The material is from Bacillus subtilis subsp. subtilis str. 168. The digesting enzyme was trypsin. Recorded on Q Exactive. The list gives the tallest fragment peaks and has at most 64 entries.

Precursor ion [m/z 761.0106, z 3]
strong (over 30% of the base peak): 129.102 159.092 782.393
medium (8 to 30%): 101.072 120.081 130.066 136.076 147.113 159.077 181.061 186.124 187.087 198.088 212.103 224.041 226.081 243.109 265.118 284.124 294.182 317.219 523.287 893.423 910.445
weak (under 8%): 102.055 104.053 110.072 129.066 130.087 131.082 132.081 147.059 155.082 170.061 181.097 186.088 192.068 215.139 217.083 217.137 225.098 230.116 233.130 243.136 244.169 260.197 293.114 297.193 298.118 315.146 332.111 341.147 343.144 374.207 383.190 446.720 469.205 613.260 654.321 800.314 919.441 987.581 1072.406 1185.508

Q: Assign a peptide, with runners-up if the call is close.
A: SANPNEQTDDLWQGAMTQFK
Confidence: confident

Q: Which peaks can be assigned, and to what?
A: 147.113 y1, 294.182 y2, 523.287 y4, 654.321 y5, 782.393 y7, 910.445 y8, 159.077 b2, 613.260 b6, 1072.406 b10, 1185.508 b11, 129.102 y1-H2O, 130.087 y1-NH3, 383.190 y7-NH3^2, 893.423 y8-NH3, 446.720 y8-H2O^2, 131.082 a2, 129.066 int(GA), 186.088 int(AN), 212.103 int(NP), 217.083 int(TD), 230.116 int(QT), 315.146 int(WQ), 332.111 int(TDD), 341.147 int(PNE), 469.205 int(PNEQ), 101.072 imm Q, 102.055 imm E, 104.053 imm M, 120.081 imm F, 159.092 imm W

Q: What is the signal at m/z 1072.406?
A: The ion b10 accounts for m/z 1072.406: the first 10 residues (SANPNEQTDD), charge 1+.